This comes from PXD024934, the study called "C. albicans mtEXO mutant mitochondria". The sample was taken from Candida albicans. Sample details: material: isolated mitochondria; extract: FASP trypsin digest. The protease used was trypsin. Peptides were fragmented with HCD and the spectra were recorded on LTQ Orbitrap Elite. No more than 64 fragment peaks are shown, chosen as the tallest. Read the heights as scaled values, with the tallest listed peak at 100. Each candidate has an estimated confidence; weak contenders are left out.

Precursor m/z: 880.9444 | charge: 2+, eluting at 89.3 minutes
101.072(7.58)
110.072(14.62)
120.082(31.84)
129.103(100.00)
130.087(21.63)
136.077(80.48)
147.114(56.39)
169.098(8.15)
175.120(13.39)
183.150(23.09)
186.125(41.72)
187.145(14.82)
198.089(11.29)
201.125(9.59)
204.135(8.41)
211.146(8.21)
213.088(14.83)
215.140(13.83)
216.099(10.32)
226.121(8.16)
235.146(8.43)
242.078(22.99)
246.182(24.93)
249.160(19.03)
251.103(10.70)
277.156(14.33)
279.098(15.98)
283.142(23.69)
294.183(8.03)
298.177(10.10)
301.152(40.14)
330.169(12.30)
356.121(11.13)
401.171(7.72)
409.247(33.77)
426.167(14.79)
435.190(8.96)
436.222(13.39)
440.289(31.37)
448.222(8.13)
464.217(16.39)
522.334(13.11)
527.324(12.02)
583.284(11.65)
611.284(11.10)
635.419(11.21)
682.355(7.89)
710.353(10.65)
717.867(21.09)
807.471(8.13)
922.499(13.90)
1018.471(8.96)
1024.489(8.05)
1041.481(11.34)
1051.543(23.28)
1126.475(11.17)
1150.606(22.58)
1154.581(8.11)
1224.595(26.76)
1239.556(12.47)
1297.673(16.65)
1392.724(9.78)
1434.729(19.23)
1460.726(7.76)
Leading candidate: GKDYFVEDGDIIYVK
Estimated confidence: secure
Modified residues: none; Formula: C82H121N17O26; Share of listed intensity explained: 63%; Cleavages seen: 12 of 14; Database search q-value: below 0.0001; Species: Candida albicans; Neutral mass: 1759.874 Da
Assignments:
imm F	120.082
y1-18	129.103
y1-17	130.087
imm Y	136.077
y1	147.114
b2-17	169.098
b2	186.125
y2	246.182
internal IY-28	249.160
internal DY-28	251.103
internal IY	277.156
internal DY	279.098
b3-18	283.142
b3	301.152
internal VEDG	401.171
y3	409.247
internal DYF	426.167
a4	436.222
b4	464.217
y4	522.334
b5	611.284
y5	635.419
b6	710.353
y7	807.471
y8	922.499
y9	1051.543
b10	1126.475
y10	1150.606
b11	1239.556
y11	1297.673
y12	1460.726